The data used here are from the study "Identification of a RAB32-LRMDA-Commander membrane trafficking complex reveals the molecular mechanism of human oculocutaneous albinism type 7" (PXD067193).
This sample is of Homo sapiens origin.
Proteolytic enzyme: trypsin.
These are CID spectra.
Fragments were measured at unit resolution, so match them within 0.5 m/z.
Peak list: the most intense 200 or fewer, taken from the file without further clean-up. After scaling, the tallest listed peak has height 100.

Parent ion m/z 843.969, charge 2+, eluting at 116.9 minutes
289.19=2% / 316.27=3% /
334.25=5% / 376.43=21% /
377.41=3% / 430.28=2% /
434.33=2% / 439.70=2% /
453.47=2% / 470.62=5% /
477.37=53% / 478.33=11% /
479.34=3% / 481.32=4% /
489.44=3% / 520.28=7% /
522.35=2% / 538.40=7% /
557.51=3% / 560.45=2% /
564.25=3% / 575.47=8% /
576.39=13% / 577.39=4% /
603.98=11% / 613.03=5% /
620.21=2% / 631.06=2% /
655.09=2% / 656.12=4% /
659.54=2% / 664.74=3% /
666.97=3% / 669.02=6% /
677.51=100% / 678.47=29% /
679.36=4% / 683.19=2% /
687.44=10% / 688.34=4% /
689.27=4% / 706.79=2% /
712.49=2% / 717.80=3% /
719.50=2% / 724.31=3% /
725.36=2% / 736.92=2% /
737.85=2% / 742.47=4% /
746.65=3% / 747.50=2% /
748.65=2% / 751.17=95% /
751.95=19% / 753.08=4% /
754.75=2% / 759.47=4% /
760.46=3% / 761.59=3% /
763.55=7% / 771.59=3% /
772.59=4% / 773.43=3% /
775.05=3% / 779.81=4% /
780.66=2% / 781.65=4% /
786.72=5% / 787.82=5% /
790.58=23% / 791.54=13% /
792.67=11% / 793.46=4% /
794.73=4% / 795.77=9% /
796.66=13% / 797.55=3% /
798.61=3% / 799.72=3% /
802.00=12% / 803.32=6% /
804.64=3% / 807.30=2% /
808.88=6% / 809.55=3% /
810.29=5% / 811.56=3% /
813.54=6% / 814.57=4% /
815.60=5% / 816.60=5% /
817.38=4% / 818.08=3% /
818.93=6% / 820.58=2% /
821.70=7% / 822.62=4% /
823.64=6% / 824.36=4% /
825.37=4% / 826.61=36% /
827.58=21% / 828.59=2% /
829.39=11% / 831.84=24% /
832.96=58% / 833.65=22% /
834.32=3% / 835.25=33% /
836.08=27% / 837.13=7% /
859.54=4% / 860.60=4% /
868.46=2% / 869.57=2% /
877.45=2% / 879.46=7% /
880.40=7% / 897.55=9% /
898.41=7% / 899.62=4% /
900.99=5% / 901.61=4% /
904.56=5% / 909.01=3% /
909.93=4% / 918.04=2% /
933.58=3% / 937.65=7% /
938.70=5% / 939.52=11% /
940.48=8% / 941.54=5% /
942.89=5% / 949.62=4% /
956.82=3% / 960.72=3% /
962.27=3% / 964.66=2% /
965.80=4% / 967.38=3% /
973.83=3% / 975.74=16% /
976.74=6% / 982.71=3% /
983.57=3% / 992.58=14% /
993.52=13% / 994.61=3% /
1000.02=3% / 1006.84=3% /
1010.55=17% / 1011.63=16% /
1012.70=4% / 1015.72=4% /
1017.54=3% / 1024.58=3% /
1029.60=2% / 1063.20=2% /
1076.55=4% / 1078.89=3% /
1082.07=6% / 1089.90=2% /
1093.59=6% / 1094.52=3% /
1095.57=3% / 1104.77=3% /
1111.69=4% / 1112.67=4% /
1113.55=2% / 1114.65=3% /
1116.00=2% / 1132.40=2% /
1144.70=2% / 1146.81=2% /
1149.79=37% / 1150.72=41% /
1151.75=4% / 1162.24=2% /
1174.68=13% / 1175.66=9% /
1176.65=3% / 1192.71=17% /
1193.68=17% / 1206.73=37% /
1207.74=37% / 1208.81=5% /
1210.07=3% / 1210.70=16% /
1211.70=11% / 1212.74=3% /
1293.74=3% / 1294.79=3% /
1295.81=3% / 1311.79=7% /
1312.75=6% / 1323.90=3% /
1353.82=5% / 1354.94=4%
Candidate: SVFFGPDFITVTK[+229.1629] (99%)
Molecular formula: C79[13C]4H124N15[15N]O21
Matched intensity: 42%
Bonds covered: 10 of 12
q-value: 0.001
Protein match: NFU1 iron-sulfur cluster scaffold homolog, mitochondrial (NFU1, Q9UMS0)
Neutral mass: 1685.923 Da
Order taken from the database: S1-V2, P6-D7
Peak assignments: 376.43 = y1; 477.37 = y2; 576.39 = y3; 677.51 = y4; 790.58 = y5; 937.65 = y6; 1149.79 = y8; 575.47 = y8 2+; 1206.73 = y9; 603.98 = y9 2+; 1353.82 = y10; 751.17 = y11 2+; 334.25 = b3; 481.32 = b4; 538.40 = b5; 897.55 = b8; 1010.55 = b9; 1111.69 = b10; 1210.70 = b11; 1311.79 = b12; 520.28 = b5-H2O; 879.46 = b8-H2O; 992.58 = b9-H2O; 1093.59 = b10-H2O; 1192.71 = b11-H2O; 1293.74 = b12-H2O; 835.25 = p-H2O 2+; 377.41 = y1 isotope; 478.33 = y2 isotope; 577.39 = y3 isotope; 678.47 = y4 isotope; 791.54 = y5 isotope; 898.41 = b8 isotope; 938.70 = y6 isotope; 1094.52 = b10-H2O isotope; 1211.70 = b11 isotope; 1294.79 = b12-H2O isotope; 1312.75 = b12 isotope; 1354.94 = y10 isotope